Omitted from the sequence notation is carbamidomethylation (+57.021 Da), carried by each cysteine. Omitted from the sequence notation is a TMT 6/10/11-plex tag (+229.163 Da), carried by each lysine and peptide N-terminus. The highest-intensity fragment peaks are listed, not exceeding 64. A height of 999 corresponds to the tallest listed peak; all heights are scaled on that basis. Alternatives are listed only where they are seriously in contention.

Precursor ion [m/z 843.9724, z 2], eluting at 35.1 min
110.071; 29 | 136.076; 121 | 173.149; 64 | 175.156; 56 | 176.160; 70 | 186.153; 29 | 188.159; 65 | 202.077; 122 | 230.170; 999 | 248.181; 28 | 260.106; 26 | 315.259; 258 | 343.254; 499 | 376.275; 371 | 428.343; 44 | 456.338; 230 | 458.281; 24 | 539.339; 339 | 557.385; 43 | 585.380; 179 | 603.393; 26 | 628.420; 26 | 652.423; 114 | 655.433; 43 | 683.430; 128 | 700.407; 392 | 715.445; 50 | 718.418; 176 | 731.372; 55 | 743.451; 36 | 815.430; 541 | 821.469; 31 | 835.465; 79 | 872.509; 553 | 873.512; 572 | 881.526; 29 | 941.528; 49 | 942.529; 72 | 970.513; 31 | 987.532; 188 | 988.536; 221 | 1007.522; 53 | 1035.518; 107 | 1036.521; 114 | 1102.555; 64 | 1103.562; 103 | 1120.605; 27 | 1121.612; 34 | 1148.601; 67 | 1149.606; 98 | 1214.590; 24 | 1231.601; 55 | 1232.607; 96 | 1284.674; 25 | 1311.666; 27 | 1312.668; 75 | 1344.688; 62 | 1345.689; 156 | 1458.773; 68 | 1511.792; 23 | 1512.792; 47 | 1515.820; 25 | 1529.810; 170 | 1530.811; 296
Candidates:
1. LLEDN[+0.9840]GYIYK | 0.99
PTMs: deamidation on N5
Formula: C73[13C]8H125N13[15N]2O23
Precursor mass error: +1.2 ppm
Share of listed intensity explained: 72%
Backbone bonds with an ion: 8 of 9
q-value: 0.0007
Order not fixed by the main ion series: G6-Y7
What each peak is:
110.071; 29 (unassigned) | 136.076; 121 (Imm-Y) | 173.149; 64 (unassigned) | 175.156; 56 (unassigned) | 176.160; 70 (unassigned) | 186.153; 29 (unassigned) | 188.159; 65 (unassigned) | 202.077; 122 (unassigned) | 230.170; 999 (intact tag) | 248.181; 28 (unassigned) | 260.106; 26 (unassigned) | 315.259; 258 (a1) | 343.254; 499 (b1) | 376.275; 371 (y1) | 428.343; 44 (a2) | 456.338; 230 (b2) | 458.281; 24 (unassigned) | 539.339; 339 (y2) | 557.385; 43 (a3) | 585.380; 179 (b3) | 603.393; 26 (unassigned) | 628.420; 26 (unassigned) | 652.423; 114 (y3) | 655.433; 43 (unassigned) | 683.430; 128 (unassigned) | 700.407; 392 (b4) | 715.445; 50 (unassigned) | 718.418; 176 (unassigned) | 731.372; 55 (unassigned) | 743.451; 36 (unassigned) | 815.430; 541 (b5) | 821.469; 31 (unassigned) | 835.465; 79 (precursor-NH3++) | 872.509; 553 (y5) | 873.512; 572 (y5 13C) | 881.526; 29 (unassigned) | 941.528; 49 (unassigned) | 942.529; 72 (unassigned) | 970.513; 31 (y6-NH3) | 987.532; 188 (y6) | 988.536; 221 (y6 13C) | 1007.522; 53 (a7) | 1035.518; 107 (b7) | 1036.521; 114 (b7 13C) | 1102.555; 64 (y7) | 1103.562; 103 (unassigned) | 1120.605; 27 (a8) | 1121.612; 34 (a8 13C) | 1148.601; 67 (b8) | 1149.606; 98 (unassigned) | 1214.590; 24 (unassigned) | 1231.601; 55 (y8) | 1232.607; 96 (unassigned) | 1284.674; 25 (unassigned) | 1311.666; 27 (b9) | 1312.668; 75 (unassigned) | 1344.688; 62 (y9) | 1345.689; 156 (unassigned) | 1458.773; 68 (unassigned) | 1511.792; 23 (unassigned) | 1512.792; 47 (unassigned) | 1515.820; 25 (unassigned) | 1529.810; 170 (unassigned) | 1530.811; 296 (unassigned)

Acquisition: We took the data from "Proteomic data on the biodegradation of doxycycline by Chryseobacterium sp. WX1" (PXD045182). The biological source of the sample is Chryseobacterium sp. P567. Proteolysis: trypsin. Setup: Orbitrap Exploris 480, HCD.